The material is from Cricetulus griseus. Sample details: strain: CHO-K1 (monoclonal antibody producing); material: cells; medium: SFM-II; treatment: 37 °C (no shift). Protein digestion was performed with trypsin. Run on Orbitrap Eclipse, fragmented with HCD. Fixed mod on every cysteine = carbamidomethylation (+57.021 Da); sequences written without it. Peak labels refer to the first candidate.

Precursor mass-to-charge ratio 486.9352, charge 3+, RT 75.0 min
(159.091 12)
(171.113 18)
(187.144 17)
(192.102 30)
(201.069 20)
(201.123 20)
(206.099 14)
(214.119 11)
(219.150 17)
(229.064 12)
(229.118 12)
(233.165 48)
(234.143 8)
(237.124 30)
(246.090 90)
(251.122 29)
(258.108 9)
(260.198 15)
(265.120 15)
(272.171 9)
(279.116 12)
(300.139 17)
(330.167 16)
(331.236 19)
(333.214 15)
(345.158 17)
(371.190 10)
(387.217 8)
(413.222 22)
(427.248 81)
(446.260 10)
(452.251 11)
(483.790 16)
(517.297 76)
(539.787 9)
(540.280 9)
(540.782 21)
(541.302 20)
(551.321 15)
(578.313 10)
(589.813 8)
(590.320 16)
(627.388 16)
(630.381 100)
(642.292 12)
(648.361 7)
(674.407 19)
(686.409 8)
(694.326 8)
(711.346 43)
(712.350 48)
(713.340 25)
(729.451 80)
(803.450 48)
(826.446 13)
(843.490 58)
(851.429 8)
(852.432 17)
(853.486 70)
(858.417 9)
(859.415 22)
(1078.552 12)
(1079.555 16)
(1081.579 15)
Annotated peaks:
272.17 y2+ +PR
627.39 y5+ +NLK
853.49 y7+ +PE
427.25 y7++
483.79 y8++ +I
1081.58 y9+ +D
541.30 y9++
648.36 y11++ +TI
265.12 b2+ +YT
237.12 a2+
Hits: {"YTIDIPENLKPR": 0.99}
Molecular formula: C66H107N17O20
Calculated mass: 1457.7878 Da
Precursor mass error: -2.8 ppm
Explained intensity: 18%
Bond coverage: 7 of 11
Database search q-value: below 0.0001
Observed mass: 1457.784 Da
Stretches of unproven order: P6-E7, N8-K10, P11-R12
Probably mixed in: MNVLADALK (2+), giving b2+ 246.09, y2+ 260.20, y3+ 331.24, b3+ 345.16, y4+ 446.26, y5+ 517.30, y6+ 630.38, y7+ 729.45, y8+ 843.49